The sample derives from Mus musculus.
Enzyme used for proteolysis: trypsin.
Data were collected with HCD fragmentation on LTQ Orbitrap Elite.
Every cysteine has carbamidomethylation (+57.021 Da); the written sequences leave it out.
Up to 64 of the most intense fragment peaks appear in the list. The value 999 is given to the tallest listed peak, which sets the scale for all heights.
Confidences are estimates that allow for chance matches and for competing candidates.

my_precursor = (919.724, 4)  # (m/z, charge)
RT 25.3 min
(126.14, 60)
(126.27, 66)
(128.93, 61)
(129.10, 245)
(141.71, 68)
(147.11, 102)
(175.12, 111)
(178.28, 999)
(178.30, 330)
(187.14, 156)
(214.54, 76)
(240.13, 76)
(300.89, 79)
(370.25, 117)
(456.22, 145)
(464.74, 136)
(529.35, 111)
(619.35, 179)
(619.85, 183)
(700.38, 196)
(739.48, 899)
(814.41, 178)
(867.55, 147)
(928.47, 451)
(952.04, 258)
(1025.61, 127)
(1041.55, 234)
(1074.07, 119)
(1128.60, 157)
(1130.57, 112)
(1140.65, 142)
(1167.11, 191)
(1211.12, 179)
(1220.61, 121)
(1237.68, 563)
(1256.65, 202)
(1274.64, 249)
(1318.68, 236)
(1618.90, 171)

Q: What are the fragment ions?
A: 175.12 -> y1, 529.35 -> y4, 739.48 -> y6, 370.25 -> y6^2, 867.55 -> y7, 1025.61 -> y9, 1140.65 -> y10, 1237.68 -> y11, 619.35 -> y11^2, 1618.90 -> y15, 952.04 -> y18^2, 1074.07 -> y20^2, 1167.11 -> y22^2, 1274.64 -> y25^2, 700.38 -> b6, 814.41 -> b7, 928.47 -> b8, 464.74 -> b8^2, 1041.55 -> b9, 1128.60 -> b10, 1256.65 -> b12, 456.22 -> b8-17^2, 1211.12 -> b24-18^2, 619.85 -> y11^2 M+1

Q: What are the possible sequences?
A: ALREMVNNLSGASGEEDGKVGPNLPDSAQPLQLLR [99%]

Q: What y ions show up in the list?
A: y1, y4, y6, y7, y9, y10, y11, y15, y18, y20, y22 and y25.